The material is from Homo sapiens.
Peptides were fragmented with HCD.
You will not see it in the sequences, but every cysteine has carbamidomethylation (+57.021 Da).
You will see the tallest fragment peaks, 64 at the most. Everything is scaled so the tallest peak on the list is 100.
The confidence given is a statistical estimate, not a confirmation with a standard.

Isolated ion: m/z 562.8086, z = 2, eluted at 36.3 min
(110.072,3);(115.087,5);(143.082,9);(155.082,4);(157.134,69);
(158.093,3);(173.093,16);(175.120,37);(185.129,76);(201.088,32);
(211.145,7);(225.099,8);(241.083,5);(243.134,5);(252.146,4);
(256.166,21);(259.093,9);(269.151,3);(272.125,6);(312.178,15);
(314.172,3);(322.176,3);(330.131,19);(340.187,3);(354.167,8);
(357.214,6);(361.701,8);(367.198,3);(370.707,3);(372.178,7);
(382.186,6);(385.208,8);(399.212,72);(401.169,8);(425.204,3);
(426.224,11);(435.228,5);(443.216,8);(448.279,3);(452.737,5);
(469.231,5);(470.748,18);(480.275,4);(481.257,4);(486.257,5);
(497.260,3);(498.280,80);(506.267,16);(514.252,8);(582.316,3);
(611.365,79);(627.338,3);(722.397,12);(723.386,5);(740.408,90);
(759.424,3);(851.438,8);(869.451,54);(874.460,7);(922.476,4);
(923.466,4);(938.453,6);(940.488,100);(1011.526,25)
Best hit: LAAEELVSHR
Probability: 0.99
Modifications: none | Mass error: +3.6 ppm | Explained intensity: 94% | Bonds covered: 9 of 9 | Protein's organism: Homo sapiens | Order not fixed by the main ion series: none
Peak annotations:
ion	m/z
Imm-H	110.072
internal AA-28	115.087
internal AA	143.082
a2	157.134
y1-17	158.093
internal AE-28	173.093
y1	175.120
b2	185.129
internal AE	201.088
internal SH	225.099
internal EE-18	241.083
internal EL	243.134
b3	256.166
internal EE	259.093
internal AAE	272.125
y2	312.178
internal AEE	330.131
internal EEL-18	354.167
a4	357.214
y6-18(2+)	361.701
b4-18	367.198
y6(2+)	370.707
internal EEL	372.178
y3-17	382.186
b4	385.208
y3	399.212
internal AAEE	401.169
y7-18(2+)	426.224
y7(2+)	435.228
internal AEEL	443.216
y8(2+)	470.748
y4-18	480.275
y4-17	481.257
a5	486.257
y9-18(2+)	497.260
y4	498.280
y9(2+)	506.267
b5	514.252
y5	611.365
b6	627.338
y6-18	722.397
y6-17	723.386
y6	740.408
y7-18	851.438
y7	869.451
y8-18	922.476
y8-17	923.466
y8	940.488
y9	1011.526